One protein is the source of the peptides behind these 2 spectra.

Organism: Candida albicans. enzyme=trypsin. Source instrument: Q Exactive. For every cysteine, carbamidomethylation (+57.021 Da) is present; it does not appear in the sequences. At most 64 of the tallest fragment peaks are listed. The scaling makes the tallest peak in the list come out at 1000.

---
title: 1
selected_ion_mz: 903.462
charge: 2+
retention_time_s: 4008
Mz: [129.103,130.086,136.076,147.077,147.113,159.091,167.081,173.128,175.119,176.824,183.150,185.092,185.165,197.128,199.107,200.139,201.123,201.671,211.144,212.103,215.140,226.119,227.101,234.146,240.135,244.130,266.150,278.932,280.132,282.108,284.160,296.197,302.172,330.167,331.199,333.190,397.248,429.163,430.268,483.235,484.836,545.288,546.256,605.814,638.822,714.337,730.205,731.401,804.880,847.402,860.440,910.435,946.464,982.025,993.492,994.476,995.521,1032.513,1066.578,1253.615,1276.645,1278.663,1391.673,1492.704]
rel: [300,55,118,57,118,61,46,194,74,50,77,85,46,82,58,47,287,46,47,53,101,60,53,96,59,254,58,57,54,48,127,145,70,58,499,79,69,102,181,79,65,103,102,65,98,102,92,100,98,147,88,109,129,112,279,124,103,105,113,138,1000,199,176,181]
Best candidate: ISITDPSVFDSVDVPSK (firm)
Assignments: 129.103 [y1-H2O]; 130.086 [y1-NH3]; 147.113 [y1]; 167.081 [int. PS-H2O]; 173.128 [a2]; 185.092 [int. PS]; 197.128 [int. VP]; 201.123 [b2]; 215.140 [int. IT]; 234.146 [y2]; 266.150 [int. PSV-H2O]; 284.160 [int. PSV]; 296.197 [b3-H2O]; 302.172 [int. SIT]; 330.167 [int. ITD]; 331.199 [y3]; 397.248 [b4-H2O]; 430.268 [y4]; 545.288 [y5]; 546.256 [int. PSVFD]; 638.822 [y12(2+)]; 731.401 [y7]; 993.492 [y9]; 1276.645 [y12]; 1391.673 [y13]; 1492.704 [y14]

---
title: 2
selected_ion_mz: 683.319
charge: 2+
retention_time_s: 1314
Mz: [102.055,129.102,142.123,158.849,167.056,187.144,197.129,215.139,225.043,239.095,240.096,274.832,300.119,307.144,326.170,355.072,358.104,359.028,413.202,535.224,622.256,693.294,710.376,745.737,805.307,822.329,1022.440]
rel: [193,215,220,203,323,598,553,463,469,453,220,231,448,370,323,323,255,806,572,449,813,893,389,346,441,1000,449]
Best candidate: ITESIEASGGNCK (firm)
Assignments: 102.055 [Imm-E]; 129.102 [y1-H2O]; 187.144 [a2]; 197.129 [b2-H2O]; 215.139 [b2]; 307.144 [y2]; 326.170 [b3-H2O]; 413.202 [b4-H2O]; 535.224 [y5]; 622.256 [y6]; 693.294 [y7]; 805.307 [y8-NH3]; 822.329 [y8]; 1022.440 [y10]

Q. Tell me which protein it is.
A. Eukaryotic translation initiation factor 2 subunit alpha (SUI2, Q5AAU7).

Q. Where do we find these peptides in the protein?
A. ISITDPSVFDSVDVPSK (147-163), ITESIEASGGNCK (251-263).

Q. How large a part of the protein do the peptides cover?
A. Coverage by residue: 30 of 300 (10%).